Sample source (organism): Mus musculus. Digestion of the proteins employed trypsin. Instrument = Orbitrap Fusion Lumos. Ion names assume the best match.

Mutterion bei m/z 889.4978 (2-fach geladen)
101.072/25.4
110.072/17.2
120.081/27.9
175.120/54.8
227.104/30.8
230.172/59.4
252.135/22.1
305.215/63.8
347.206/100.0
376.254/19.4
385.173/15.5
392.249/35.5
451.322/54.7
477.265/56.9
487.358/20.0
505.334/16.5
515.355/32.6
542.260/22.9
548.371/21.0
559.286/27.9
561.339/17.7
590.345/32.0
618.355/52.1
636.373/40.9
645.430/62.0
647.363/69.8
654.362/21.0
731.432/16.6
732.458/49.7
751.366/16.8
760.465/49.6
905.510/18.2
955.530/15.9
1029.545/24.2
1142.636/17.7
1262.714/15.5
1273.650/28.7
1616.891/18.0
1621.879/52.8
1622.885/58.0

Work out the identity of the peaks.
347.206 y3; 305.215 whole tag; 175.120 y1; 636.373 b3; 392.249 b1; 559.286 y5; 1029.545 y10; 542.260 y5-NH3; 654.362 y6-H2O; 505.334 b2; 385.173 PDAT internal

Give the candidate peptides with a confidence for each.
(+304.21)-SIMISGNVLPDATR (prob. 99%)

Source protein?
Galectin-9 (Lgals9, O08573), residues 238 to 251.